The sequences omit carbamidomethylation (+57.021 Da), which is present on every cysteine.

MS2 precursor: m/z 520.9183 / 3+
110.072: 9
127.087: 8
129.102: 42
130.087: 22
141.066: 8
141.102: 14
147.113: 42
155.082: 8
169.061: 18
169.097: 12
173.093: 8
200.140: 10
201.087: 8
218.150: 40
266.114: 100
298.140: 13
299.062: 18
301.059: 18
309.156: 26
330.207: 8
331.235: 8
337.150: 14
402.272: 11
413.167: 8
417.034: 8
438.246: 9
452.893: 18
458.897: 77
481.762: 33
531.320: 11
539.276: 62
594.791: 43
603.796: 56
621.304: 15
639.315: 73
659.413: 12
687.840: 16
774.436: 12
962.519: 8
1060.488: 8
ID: EGPAEDSTN[Deamidated]KEAIAK
Reliability: 99%
Alternatives: n/a
Calculated mass: 1559.7315 Da
Precursor error: +1.0 ppm
Intensity explained: 85%
Taxon: Photorhabdus laumondii
Residues the ladder does not order: E1-G2, K10-E11
Explained peaks:
110.072: 9 [?]
127.087: 8 [internal-GP-28]
129.102: 42 [y1-18]
130.087: 22 [y1-17]
141.066: 8 [?]
141.102: 14 [internal-PA-28]
147.113: 42 [y1]
155.082: 8 [internal-GP]
169.061: 18 [b2-18]
169.097: 12 [internal-PA]
173.093: 8 [internal-AE-28]
200.140: 10 [y2-18]
201.087: 8 [internal-AE]
218.150: 40 [y2]
266.114: 100 [b3-18]
298.140: 13 [internal-PAE]
299.062: 18 [?]
301.059: 18 [?]
309.156: 26 [?]
330.207: 8 [y6^2]
331.235: 8 [y3]
337.150: 14 [b4-18]
402.272: 11 [y4]
413.167: 8 [internal-PAED]
417.034: 8 [?]
438.246: 9 [y8^2]
452.893: 18 [?]
458.897: 77 [y13^3]
481.762: 33 [y9^2]
531.320: 11 [?]
539.276: 62 [y10^2]
594.791: 43 [y11-18^2]
603.796: 56 [y11^2]
621.304: 15 [?]
639.315: 73 [y12^2]
659.413: 12 [y6]
687.840: 16 [y13^2]
774.436: 12 [y7]
962.519: 8 [y9]
1060.488: 8 [?]

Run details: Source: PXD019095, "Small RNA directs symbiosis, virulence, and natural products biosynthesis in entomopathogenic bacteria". Source species: Photorhabdus laumondii. Enzymatic digestion was performed using trypsin. Instrument = Q Exactive.